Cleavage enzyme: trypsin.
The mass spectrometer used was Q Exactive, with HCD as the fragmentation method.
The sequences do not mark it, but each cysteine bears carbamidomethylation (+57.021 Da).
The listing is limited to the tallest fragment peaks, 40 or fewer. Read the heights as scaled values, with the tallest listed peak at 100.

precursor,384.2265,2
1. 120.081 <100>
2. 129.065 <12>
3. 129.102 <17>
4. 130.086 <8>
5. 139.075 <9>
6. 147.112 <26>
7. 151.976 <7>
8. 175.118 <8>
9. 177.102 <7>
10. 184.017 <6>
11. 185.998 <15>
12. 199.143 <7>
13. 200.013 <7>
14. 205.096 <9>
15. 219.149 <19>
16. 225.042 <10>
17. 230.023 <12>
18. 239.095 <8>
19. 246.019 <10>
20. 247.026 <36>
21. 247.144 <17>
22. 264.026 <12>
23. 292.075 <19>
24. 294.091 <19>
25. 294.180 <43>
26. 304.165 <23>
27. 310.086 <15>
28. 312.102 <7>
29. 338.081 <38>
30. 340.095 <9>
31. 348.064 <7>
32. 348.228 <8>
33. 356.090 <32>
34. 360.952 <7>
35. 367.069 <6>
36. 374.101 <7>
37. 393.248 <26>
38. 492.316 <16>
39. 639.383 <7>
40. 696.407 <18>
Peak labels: 147.112 (y1 +K) | 294.180 (y2 +F) | 393.248 (y3 +V) | 492.316 (y4 +V) | 639.383 (y5 +F) | 696.407 (y6 +G) | 129.065 (b2 +AG) | 129.102 (y1-H2O) | 130.086 (y1-NH3) | 304.165 (internal GFV) | 120.081 (immonium F)
Suggested sequence: AGFVVFK (secure)
PTMs: none
Molecular formula: C39H58N8O8
Calculated mass: 766.4378 Da
Error: +0.9 ppm
Cleavages seen: 6 of 6
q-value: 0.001
Precursor neutral mass: 766.438 Da
Peptide ends: one end was not made by the enzyme
Residues the ladder does not order: none